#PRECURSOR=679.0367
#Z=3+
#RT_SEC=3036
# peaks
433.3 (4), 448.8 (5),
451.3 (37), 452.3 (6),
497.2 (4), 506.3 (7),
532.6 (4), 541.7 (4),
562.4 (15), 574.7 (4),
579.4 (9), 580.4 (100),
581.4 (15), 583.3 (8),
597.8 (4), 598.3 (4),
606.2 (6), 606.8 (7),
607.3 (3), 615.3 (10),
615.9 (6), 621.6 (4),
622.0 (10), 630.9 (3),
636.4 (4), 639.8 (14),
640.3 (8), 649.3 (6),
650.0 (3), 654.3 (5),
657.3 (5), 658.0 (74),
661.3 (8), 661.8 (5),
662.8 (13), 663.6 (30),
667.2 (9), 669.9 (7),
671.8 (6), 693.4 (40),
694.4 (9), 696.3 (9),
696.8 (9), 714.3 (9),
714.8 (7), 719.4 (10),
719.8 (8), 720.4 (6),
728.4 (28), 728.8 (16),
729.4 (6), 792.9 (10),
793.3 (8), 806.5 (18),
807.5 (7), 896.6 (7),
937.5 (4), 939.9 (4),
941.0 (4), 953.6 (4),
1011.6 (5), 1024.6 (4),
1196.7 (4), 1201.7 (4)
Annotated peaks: 451.3 y(1) +K(tmtpro) | 580.4 y(2) +E | 693.4 y(3) +I | 806.5 y(4) +L | 953.6 y(5) +M(ox) | 1024.6 y(6) +A | 896.6 b(5) | 448.8 b(5)++ | 1011.6 b(6) +D | 506.3 b(6)++ | 615.3 b(8)++ +AM(ox) | 671.8 b(9)++ +L | 728.4 b(10)++ +I | 662.8 b(9)-H2O++ | 719.4 b(10)-H2O++ | 792.9 b(11)++ or y(11)-H2O++ | 452.3 y(1) 13C | 581.4 y(2) 13C | 694.4 y(3) 13C | 807.5 y(4) 13C
ID: (tmtpro)-KSFNDDAM(ox)LIEK(tmtpro) (60%); or K(tmtpro)SFNDDAM(ox)LIEK(tmtpro) (30%)
Localization is not certain.
Protein match: Methylcrotonoyl-CoA carboxylase subunit alpha, mitochondrial (MCCC1, Q96RQ3) | Protein positions: 237-248 | Protein's organism: Homo sapiens

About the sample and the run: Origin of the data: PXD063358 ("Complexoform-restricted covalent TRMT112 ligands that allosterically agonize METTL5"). Sampled organism(s): Homo sapiens. Experimental condition: strain: Ramos; material: cells; extract: streptavidin enrichment of probe-labelled proteins (protein-directed ABPP); method: TMT multiplex, MS3, Orbitrap; multiplexed conditions: DMSO or competitors FWG-1A, FWG-1B, FWG-2A, FWG-2B (50 µM, 3 h) followed by alkyne probes FWG-3A, FWG-3B, FWG-4A, FWG-4B (10 µM, 1 h); fraction: 06. Digestion: trypsin. Precursor fragmentation: CID. Low-resolution MS/MS; allow 0.5 m/z on fragment masses.